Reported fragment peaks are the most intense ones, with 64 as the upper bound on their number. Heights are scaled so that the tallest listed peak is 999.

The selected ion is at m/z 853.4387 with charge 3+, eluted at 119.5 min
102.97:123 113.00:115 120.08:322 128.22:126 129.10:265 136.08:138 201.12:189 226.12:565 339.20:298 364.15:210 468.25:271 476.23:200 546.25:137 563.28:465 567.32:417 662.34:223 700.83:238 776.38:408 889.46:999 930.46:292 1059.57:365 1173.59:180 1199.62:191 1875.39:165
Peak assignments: [(889.46, "y8"), (226.12, "int(PQ)"), (563.28, "y5"), (567.32, "int(PQIEV)"), (776.38, "y7"), (1059.57, "y10"), (120.08, "imm(F)"), (339.20, "int(PQI)"), (468.25, "int(PQIE)"), (129.10, "a2"), (662.34, "y6"), (364.15, "int(TFD)"), (476.23, "y4"), (1199.62, "b11"), (201.12, "int(VT)"), (1173.59, "y11"), (546.25, "y5-NH3")]
Interpretation: GVPQIEVTFDLDANGILNVSAEEK - very likely
Mods: none
Molecular formula: C112H180N28O40
Error: +1.2 ppm
Matched intensity: 83%
Bonds covered: 8 of 23

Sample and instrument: Conditions of this sample: organism: Blastocrithidia nonstop; strain: p57; material: cells; extract: tryptic peptides (FASP). Protein cleavage by trypsin. Instrument = LTQ Orbitrap Elite; fragmentation = HCD.